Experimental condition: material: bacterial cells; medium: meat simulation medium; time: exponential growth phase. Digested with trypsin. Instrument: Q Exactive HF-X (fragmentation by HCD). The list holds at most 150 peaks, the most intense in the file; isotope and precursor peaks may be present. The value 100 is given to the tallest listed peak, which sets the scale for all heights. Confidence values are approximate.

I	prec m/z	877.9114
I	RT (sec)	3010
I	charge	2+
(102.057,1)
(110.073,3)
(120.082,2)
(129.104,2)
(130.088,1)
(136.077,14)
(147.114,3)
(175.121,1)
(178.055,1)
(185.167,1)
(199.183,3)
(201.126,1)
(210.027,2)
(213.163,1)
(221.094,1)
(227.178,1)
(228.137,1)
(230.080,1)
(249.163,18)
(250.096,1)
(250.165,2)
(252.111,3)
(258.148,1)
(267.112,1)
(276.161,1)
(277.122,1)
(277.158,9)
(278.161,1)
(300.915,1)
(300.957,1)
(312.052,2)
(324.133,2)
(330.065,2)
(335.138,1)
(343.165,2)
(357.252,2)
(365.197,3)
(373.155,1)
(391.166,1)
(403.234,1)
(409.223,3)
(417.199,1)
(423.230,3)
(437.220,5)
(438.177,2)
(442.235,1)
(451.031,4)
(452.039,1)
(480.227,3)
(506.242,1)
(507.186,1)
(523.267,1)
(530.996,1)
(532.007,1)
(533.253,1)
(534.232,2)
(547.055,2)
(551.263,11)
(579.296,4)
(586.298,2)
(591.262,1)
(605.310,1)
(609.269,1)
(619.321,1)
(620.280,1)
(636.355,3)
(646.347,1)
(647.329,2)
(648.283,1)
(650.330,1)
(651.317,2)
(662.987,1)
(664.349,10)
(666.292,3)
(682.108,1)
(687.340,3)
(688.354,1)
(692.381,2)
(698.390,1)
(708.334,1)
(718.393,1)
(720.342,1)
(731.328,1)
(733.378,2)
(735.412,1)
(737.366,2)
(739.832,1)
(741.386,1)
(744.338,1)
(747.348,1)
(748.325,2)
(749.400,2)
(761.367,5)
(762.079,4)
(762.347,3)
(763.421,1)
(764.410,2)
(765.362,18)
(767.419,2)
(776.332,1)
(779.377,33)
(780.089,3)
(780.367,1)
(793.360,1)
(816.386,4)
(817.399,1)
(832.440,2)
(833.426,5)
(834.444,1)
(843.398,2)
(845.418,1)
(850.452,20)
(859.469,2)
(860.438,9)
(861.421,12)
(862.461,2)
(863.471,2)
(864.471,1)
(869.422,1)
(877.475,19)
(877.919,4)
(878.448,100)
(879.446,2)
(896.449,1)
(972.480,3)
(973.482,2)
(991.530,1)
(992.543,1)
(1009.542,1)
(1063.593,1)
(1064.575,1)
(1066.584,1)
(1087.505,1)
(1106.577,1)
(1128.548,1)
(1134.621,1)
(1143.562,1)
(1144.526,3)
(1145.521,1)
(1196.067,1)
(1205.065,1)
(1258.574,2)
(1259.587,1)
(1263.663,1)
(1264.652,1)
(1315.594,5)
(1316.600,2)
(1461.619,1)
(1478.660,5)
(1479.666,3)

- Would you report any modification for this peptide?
  Yes, the following: deamidation on N7.

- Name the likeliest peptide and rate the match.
  YIYGNGN[Deamidated]GVETYFEK
Confidence: 99%

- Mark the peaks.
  [(102.057, "immonium E"), (120.082, "immonium F"), (129.104, "y1-H2O"), (130.088, "y1-NH3"), (136.077, "immonium Y"), (147.114, "y1"), (230.080, "internal-GN[Deamidated]G"), (249.163, "a2"), (250.165, "a2 iso1"), (258.148, "y2-H2O"), (276.161, "y2"), (277.158, "b2"), (278.161, "b2 iso1"), (335.138, "internal-YGN"), (423.230, "y3"), (586.298, "y4"), (687.340, "y5"), (739.832, "y13^2"), (816.386, "y6"), (972.480, "y8"), (973.482, "y8 iso1"), (1087.505, "y9"), (1144.526, "y10"), (1145.521, "y10 iso1"), (1258.574, "y11"), (1259.587, "y11 iso1"), (1315.594, "y12"), (1316.600, "y12 iso1"), (1478.660, "y13"), (1479.666, "y13 iso1")]

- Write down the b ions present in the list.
  b2.

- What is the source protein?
  tRNA (guanine-N(7)-)-methyltransferase (trmB, A0AB35FWL5, Leuconostoc gelidum), residues 96 to 110; the same sequence is also encoded elsewhere (other genes: 1).

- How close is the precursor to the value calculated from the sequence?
  The theoretical value, m/z 877.8990, yields a relative error of +14.1 ppm.

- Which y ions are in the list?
  y1, y2, y3, y4, y5, y6, y8, y9, y10, y11, y12 and y13.